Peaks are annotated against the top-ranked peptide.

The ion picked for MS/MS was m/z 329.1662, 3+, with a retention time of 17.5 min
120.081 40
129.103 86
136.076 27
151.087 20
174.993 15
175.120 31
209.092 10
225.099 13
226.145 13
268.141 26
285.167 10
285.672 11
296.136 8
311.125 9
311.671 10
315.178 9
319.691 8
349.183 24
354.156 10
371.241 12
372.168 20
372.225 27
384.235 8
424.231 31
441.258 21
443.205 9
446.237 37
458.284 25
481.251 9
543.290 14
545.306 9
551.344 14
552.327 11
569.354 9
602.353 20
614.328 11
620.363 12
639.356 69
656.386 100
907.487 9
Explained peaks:
| m/z | ion |
|---|---|
| 175.120 | y1 |
| 349.183 | y3 |
| 446.237 | y4 |
| 543.290 | y5 |
| 614.328 | y6 |
| 372.168 | b3 |
| 443.205 | b4 |
| 354.156 | b3-H2O |
| 296.136 | int(SHA) |
| 120.081 | imm. F |
Best match: FSHAPPSSR
Match confidence: 99%
PTMs: none
Chemical formula: C43H64N14O13
Explained intensity: 24%
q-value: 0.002
Observed mass: 984.477 Da

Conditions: The sample analysed here came from Homo sapiens. Experimental condition: material: lung tumor tissue; clinical group: non-small cell lung carcinoma; extract: MHC class I immunoprecipitation (W6/32), eluted peptides. Enzyme: none (no digestion step). Instrument = orbitrap.